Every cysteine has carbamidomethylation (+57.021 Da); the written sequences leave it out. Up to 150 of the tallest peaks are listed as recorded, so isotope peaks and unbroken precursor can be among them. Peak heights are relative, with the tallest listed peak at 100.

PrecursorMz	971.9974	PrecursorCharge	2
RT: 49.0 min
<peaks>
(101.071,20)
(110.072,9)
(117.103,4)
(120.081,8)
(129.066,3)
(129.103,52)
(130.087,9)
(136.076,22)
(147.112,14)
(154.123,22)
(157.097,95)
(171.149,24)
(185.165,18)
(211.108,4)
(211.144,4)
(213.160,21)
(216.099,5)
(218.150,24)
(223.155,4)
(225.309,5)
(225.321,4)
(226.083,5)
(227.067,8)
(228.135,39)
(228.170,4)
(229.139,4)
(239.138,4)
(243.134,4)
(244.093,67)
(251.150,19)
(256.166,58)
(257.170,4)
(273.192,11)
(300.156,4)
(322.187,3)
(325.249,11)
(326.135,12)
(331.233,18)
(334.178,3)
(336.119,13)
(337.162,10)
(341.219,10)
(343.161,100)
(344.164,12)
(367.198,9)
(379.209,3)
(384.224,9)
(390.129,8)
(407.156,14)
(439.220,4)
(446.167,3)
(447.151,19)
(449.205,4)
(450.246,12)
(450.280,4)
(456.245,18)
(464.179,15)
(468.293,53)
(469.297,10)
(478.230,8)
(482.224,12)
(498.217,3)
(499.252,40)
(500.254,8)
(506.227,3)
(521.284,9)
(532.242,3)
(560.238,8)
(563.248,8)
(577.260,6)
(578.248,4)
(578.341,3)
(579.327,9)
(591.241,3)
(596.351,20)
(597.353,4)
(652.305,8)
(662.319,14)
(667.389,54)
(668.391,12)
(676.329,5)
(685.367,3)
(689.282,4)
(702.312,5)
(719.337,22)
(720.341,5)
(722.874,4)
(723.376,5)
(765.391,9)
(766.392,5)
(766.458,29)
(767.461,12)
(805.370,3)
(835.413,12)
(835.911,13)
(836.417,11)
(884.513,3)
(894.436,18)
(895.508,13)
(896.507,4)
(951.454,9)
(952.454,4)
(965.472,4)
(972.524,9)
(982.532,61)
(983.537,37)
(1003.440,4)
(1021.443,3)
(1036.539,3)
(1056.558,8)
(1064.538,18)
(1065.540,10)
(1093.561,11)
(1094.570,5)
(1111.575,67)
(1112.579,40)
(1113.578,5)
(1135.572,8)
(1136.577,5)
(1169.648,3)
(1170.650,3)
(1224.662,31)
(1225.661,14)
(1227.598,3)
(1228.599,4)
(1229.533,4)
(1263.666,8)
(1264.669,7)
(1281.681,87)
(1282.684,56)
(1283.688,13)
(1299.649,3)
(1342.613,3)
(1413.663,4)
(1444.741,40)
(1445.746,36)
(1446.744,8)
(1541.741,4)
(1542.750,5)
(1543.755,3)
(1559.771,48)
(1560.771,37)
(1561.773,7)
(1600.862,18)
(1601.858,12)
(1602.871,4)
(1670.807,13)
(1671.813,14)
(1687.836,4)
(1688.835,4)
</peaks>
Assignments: 343.161: int(VQD) | 157.097: b1 | 1281.681: y12 | 244.093: int(QD) | 1111.575: y10 | 982.532: y9 | 256.166: b2 | 1282.684: y12 iso1 | 667.389: y6 | 468.293: y4 | 129.103: a1 | 1559.771: y14 | 499.252: b4 | 1112.579: y10 iso1 | 1444.741: y13 | 228.135: int(VQ) | 983.537: y9 iso1 | 1560.771: y14 iso1 | 1445.746: y13 iso1 | 1224.662: y11 | 766.458: y7 | 218.150: y2 | 719.337: b6 | 136.076: imm. Y | 101.071: imm. Q | 596.351: y5 | 251.150: int(HL) | 331.233: y3 | 464.179: int(QDYG) | 1225.661: y11 iso1 | 147.112: y1 | 407.156: int(QDY) | 1671.813: y15-NH3 iso1 | 662.319: b5 | 895.508: y8 | 835.911: y15-NH3++ | 1670.807: y15-NH3 | 1283.688: y12 iso2 | 336.119: int(DYG) | 344.164: int(VQD) iso1 | 482.224: b4-NH3 | 668.391: y6 iso1 | 450.246: int(AQHL) | 835.413: y15-H2O++ | 767.461: y7 iso1 | 836.417: y15-NH3++ iso1 | 1093.561: y10-H2O | 469.297: y4 iso1 | 337.162: int(AQH) | 384.224: b3 | 110.072: imm. H | 130.087: y1-NH3 | 367.198: b3-NH3 | 579.327: y5-NH3 | 1446.744: y13 iso2 | 1263.666: y12-H2O | 500.254: b4 iso1 | 1561.773: y14 iso2 | 1264.669: y12-H2O iso1 | 720.341: b6 iso1 | 216.099: int(QD-CO) | 1542.750: y14-NH3 | 723.376: y13++ iso1 | 1094.570: y10-H2O iso1 | 1113.578: y10 iso2 | 702.312: b6-NH3 | 896.507: y8 iso1 | 228.170: a2 | 1688.835: y15 iso1 | 597.353: y5 iso1 | 243.134: int(LE) | 257.170: b2 iso1 | 449.205: int(DYGL) | 300.156: int(GLE) | 223.155: int(HL-CO) | 229.139: int(VQ) iso1 | 1687.836: y15 | 450.280: y4-H2O | 722.874: y13++ | 506.227: int(VQDY) | 334.178: int(YGL) | 379.209: int(QHL) | 322.187: int(HLA) | 1543.755: y14-NH3 iso1
First choice: (carb)-LVQDYGLESEVAQHLAK
Assignment confidence: strong
Mods: carbamylation on the N-terminus | Error: +0.3 ppm | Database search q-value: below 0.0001 | Source protein: Glycerol-3-phosphate dehydrogenase, mitochondrial (Gpd2, Q64521) | Organism: Mus musculus | Order not shown by the fragments: none

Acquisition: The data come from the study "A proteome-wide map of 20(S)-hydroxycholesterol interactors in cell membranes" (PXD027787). The sample material stems from Mus musculus. Biotinylated probe pulldowns from NIH3T3 cell lysates; on-bead reduction, alkylation and trypsin digestion; C18 stage-tip desalting; TMT6/TMT10 labelling or label-free; Orbitrap Eclipse with real-time search and Q Exactive HF. Recorded for this sample: strain: NIH3T3; material: cell lysate; extract: biotinylated 20(S)-hydroxycholesterol probe pulldown. The proteins underwent trypsin digestion. The fragmentation method was HCD.